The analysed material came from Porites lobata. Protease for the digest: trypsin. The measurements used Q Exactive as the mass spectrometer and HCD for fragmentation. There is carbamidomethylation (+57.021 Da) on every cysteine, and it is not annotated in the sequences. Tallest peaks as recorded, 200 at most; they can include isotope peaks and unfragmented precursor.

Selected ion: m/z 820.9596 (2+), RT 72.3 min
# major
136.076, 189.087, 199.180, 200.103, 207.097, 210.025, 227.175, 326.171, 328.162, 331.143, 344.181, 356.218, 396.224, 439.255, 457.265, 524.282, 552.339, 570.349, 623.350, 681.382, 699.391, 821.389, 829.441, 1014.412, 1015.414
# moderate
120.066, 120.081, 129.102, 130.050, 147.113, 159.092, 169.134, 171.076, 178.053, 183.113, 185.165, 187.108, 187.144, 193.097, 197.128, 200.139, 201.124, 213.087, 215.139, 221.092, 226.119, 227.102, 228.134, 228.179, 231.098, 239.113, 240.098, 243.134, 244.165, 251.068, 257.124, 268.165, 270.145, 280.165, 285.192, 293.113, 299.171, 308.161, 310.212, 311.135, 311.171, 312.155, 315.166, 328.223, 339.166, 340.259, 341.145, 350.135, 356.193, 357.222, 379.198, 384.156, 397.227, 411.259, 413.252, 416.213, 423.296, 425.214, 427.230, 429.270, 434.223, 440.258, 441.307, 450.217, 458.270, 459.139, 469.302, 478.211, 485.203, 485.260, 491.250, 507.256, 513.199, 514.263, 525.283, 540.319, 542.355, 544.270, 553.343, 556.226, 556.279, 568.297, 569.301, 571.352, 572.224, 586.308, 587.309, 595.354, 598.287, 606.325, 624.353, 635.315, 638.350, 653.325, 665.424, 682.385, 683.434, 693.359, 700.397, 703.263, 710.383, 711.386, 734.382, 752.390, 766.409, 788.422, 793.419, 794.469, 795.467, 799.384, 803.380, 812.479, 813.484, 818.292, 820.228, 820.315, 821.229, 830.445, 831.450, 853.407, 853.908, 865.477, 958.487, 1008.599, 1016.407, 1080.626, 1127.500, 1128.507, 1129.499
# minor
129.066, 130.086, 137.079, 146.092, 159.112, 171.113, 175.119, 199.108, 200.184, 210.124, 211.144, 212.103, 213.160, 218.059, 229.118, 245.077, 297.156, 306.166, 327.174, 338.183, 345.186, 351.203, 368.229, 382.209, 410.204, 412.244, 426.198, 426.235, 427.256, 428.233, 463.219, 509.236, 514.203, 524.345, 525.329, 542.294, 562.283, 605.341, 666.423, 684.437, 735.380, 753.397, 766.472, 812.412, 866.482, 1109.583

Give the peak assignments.
b(4)-H2O (439.26), b(4) (457.27), b(2) (227.18), b(5)-H2O (552.34), y(8) (829.44), int(PVAQQ) (524.28), int(IET) (344.18), a(2) (199.18), int(PVAQQV) (623.35), b(5) (570.35), int(EPV) (326.17), b(3) (356.22), int(PVAQ) (396.22), y(2) (207.10), int(AQQ) (328.16), y(2)-H2O (189.09), int(VAQQ) (427.23), b(7) (812.48), y(8) isotope (830.45), b(4)-H2O isotope (440.26), b(7)-H2O (794.47), b(6) (683.43), b(6)-H2O (665.42), int(PVA) (268.17), a(5) (542.36), int(PVAQQV) isotope (624.35), b(5)-H2O isotope (553.34), b(5) isotope (571.35), a(3) (328.22), b(4) isotope (458.27), int(QQV) (356.19), a(4) (429.27), y(1) (120.07), y(4) (434.22), b(7) isotope (813.48), int(EPV-H2O) (308.16), y(5)-H2O (544.27), int(PVAQQ) isotope (525.28), y(4)-H2O (416.21), int(QVS) (315.17), b(3) isotope (357.22), b(2) isotope (228.18), int(VAQ) (299.17), y(9) (958.49), b(7)-H2O isotope (795.47), b(9) (1008.60), int(PVAQ) isotope (397.23), y(8) 2nd isotope (831.45), int(QVS-H2O) (297.16), y(5) (562.28), int(EPV) isotope (327.17), int(IET) isotope (345.19), a(2) isotope (200.18), int(VAQQ) isotope (428.23), y(3) (306.17), b(6) isotope (684.44), b(6)-H2O isotope (666.42), y(8)-NH3 (812.41)

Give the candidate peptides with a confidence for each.
IIETILEPVAQQVST - confident, 99%

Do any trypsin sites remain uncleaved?
No.

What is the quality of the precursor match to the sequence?
The m/z should be 820.9589 in theory, so the error is +0.8 ppm.

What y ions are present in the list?
y1, y2, y3, y4, y5, y8 and y9.

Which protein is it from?
Vinculin (PLOB_00004932, A0ABN8QBZ3), residues 8 to 22.